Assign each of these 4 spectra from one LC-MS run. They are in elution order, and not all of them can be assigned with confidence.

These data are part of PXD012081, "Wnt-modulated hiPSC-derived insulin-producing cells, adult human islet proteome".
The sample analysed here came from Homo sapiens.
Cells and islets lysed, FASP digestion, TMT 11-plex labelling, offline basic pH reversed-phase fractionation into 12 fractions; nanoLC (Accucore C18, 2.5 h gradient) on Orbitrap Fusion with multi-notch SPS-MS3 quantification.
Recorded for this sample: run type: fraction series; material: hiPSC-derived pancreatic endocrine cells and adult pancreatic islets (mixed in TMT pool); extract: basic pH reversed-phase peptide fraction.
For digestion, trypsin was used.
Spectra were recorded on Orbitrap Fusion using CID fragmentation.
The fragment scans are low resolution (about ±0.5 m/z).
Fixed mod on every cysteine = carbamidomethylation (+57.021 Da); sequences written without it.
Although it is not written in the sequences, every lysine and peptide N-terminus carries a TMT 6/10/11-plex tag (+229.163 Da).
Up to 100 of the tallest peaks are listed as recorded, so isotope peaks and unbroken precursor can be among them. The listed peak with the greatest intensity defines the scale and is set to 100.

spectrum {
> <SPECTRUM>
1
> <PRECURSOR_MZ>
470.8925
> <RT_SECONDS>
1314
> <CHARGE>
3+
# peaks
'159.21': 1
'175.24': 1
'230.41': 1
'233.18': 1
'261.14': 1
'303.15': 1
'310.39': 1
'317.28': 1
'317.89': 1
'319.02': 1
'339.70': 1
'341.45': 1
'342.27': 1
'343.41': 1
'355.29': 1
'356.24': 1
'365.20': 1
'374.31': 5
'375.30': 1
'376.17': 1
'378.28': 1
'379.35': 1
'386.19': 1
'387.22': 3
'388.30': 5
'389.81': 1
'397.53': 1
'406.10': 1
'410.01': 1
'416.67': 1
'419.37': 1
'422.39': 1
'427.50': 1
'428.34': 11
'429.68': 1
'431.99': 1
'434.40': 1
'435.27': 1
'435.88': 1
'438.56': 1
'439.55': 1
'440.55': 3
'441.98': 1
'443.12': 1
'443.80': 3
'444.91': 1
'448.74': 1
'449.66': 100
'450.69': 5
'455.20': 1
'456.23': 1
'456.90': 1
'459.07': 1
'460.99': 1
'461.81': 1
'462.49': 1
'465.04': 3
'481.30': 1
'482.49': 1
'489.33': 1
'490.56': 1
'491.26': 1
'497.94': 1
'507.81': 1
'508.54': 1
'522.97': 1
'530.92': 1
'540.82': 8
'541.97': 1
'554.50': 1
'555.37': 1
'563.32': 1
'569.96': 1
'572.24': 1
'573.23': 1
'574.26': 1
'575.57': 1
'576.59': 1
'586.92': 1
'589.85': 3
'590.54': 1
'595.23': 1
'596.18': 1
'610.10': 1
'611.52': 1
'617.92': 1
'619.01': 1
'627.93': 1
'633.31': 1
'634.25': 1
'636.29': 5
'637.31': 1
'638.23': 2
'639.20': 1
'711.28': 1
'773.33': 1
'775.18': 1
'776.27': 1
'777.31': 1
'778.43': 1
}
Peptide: M[Oxidation]GGFHWM[Oxidation]QR 0.90
Identified fragments:
387.22,y5²⁺
388.30,b5²⁺
465.04,parent-H2O³⁺
636.29,y4
637.31,y4 13C
638.23,b4
639.20,b4 13C

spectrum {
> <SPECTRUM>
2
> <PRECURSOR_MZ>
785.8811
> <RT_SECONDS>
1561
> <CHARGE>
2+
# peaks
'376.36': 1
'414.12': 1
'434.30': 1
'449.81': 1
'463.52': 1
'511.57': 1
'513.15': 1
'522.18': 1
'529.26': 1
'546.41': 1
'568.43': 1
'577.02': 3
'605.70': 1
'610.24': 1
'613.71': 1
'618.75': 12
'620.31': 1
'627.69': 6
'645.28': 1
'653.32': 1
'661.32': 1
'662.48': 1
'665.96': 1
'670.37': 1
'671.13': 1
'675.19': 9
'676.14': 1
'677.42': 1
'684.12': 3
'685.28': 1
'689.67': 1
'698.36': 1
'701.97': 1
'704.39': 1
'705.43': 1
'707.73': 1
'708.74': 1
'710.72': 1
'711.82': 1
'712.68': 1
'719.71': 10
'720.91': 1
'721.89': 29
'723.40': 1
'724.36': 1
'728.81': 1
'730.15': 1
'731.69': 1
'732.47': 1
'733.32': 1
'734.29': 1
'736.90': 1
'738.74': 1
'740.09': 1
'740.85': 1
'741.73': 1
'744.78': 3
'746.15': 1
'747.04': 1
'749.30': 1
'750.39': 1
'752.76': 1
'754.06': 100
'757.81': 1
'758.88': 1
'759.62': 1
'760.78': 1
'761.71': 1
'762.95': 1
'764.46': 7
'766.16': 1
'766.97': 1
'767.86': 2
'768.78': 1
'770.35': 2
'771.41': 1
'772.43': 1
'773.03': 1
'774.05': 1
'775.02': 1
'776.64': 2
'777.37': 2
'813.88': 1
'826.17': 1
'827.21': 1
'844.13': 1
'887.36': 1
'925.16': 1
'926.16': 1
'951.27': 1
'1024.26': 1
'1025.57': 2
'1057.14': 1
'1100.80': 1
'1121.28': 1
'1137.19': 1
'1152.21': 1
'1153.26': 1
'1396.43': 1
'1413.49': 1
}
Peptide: GM[Oxidation]GPM[Oxidation]SEAVQFR 0.60
Identified fragments: none

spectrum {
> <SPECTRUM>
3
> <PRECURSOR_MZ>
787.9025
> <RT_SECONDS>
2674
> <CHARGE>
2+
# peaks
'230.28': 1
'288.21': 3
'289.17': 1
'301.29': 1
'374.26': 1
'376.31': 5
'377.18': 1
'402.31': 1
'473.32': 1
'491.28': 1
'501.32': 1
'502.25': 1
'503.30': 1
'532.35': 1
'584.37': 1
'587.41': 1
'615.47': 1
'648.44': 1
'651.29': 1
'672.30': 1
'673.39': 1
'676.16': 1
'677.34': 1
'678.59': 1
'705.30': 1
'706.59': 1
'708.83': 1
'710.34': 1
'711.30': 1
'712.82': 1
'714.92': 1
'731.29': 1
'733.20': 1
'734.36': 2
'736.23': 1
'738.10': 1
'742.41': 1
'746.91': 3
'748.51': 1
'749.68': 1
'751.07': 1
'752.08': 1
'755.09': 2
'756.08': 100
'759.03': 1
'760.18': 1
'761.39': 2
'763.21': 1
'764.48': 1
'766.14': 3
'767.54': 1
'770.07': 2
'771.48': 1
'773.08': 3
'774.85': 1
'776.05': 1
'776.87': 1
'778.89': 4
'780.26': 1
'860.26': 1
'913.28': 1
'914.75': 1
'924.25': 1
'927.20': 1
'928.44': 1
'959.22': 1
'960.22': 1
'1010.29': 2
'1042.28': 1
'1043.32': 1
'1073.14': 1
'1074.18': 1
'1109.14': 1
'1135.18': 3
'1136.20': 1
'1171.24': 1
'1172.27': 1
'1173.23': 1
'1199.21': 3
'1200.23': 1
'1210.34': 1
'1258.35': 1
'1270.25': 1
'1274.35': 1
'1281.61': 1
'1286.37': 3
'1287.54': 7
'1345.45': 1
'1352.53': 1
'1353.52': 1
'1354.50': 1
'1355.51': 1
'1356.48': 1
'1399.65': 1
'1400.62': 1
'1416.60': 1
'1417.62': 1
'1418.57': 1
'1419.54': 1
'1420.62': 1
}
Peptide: ATVM[Oxidation]FECDK 0.90
Identified fragments:
376.31,y1
377.18,y1 13C
778.89,parent-H2O²⁺
1199.21,b8
1200.23,b8 13C

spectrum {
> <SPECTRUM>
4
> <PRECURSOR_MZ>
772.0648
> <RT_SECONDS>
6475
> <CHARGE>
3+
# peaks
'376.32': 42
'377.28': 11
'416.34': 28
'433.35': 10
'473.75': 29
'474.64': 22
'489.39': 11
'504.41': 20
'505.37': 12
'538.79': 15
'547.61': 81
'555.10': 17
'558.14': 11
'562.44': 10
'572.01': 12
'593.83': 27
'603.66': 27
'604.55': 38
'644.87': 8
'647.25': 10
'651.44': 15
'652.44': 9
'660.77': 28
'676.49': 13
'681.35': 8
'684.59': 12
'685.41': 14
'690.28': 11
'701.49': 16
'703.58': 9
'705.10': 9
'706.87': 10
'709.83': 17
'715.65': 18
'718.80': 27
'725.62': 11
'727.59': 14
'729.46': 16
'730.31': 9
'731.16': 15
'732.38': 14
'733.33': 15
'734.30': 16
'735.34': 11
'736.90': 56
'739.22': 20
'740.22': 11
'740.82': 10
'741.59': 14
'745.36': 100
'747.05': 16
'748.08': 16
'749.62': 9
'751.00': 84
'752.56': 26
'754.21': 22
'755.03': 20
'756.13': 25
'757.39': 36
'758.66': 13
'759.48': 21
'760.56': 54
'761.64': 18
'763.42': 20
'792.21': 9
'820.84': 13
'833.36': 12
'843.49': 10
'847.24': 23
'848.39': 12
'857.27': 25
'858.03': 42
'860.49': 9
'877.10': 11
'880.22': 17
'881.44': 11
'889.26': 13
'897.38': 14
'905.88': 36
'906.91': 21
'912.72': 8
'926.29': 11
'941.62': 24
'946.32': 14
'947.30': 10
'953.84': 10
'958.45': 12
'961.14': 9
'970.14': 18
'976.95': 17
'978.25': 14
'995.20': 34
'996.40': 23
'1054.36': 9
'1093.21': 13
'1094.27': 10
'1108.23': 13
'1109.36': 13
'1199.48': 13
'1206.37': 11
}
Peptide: SVPGYNVM[Oxidation]ILDDNM[Oxidation]QK 0.99
Identified fragments:
376.32,y1
377.28,y1 13C
416.34,b2
504.41,y2
547.61,b8²⁺
651.44,y3 or b10-H2O²⁺
733.33,b5
734.30,y10²⁺
847.24,b6
848.39,b6 13C
905.88,b14²⁺
946.32,b7
947.30,b7 13C
970.14,b15²⁺
995.20,y6